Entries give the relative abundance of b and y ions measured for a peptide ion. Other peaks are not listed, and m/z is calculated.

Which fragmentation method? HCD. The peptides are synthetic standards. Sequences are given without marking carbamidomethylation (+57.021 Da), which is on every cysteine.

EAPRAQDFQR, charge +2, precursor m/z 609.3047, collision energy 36
175.119 [63] "y1"
201.087 [9] "b2"
303.178 [3] "y2"
450.246 [100] "y3"
454.241 [11] "b4"
509.265 [21] "y8(2+)"
544.783 [60] "y9(2+)"
565.273 [14] "y4"
653.337 [10] "b6"
693.331 [15] "y5"
764.369 [44] "y6"
768.363 [100] "b7"
915.432 [19] "b8"
1043.490 [16] "b9"

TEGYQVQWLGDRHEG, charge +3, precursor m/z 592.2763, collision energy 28
205.082 [2] "y2"
231.098 [58] "b2"
249.625 [2] "y4(2+)"
288.119 [15] "b3"
335.649 [2] "y6(2+)"
342.141 [5] "y3"
392.191 [5] "y7(2+)"
451.182 [2] "b4"
485.230 [7] "y8(2+)"
498.242 [11] "y4"
549.260 [10] "y9(2+)"
579.241 [4] "b5"
598.794 [18] "y10(2+)"
613.269 [5] "y5"
662.823 [19] "y11(2+)"
670.290 [53] "y6"
678.309 [3] "b6"
744.355 [11] "y12(2+)"
772.866 [100] "y13(2+)"
783.374 [28] "y7"
785.873 [1] "b13(2+)"
806.368 [3] "b7"
837.387 [11] "y14(2+)"
969.454 [29] "y8"
992.447 [1] "b8"
1097.512 [17] "y9"
1196.581 [8] "y10"
1324.639 [1] "y11"

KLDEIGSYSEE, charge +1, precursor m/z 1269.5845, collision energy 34
148.060 [3] "y1"
242.186 [15] "b2"
277.103 [5] "y2"
357.213 [55] "b3"
364.135 [14] "y3"
486.256 [57] "b4"
527.198 [10] "y4"
599.340 [100] "b5"
614.230 [2] "y5"
656.361 [33] "b6"
671.252 [8] "y6"
743.393 [44] "b7"
784.336 [16] "y7"
906.457 [53] "b8"
913.379 [4] "y8"
993.489 [23] "b9"
1122.531 [22] "b10"

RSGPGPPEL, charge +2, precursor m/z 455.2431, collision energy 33
132.102 [9] "y1"
199.611 [1] "b4(2+)"
228.122 [1] "b5(2+)"
244.140 [1] "b2"
261.145 [1] "y2"
276.648 [12] "b6(2+)"
301.162 [3] "b3"
325.174 [5] "b7(2+)"
358.197 [6] "y3"
389.696 [1] "b8(2+)"
398.215 [1] "b4"
455.236 [100] "b5"
512.271 [1] "y5"
552.289 [9] "b6"
609.324 [1] "y6"
649.342 [1] "b7"
666.346 [1] "y7"
778.384 [16] "b8"

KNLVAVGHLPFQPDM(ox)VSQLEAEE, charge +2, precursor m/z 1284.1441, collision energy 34
148.060 [6] "y1"
243.145 [8] "b2"
356.229 [7] "b3"
455.298 [10] "b4"
526.335 [11] "b5"
590.267 [4] "y5"
625.403 [15] "b6"
652.877 [9] "b12(2+)"
682.425 [4] "b7"
758.917 [12] "b14(2+)"
819.484 [33] "b8"
832.435 [11] "b15(2+)"
881.969 [5] "b16(2+)"
925.485 [7] "b17(2+)"
932.568 [100] "b9"
989.514 [5] "b18(2+)"
1146.096 [4] "b21(2+)"
1176.689 [12] "b11"
1304.747 [33] "b12"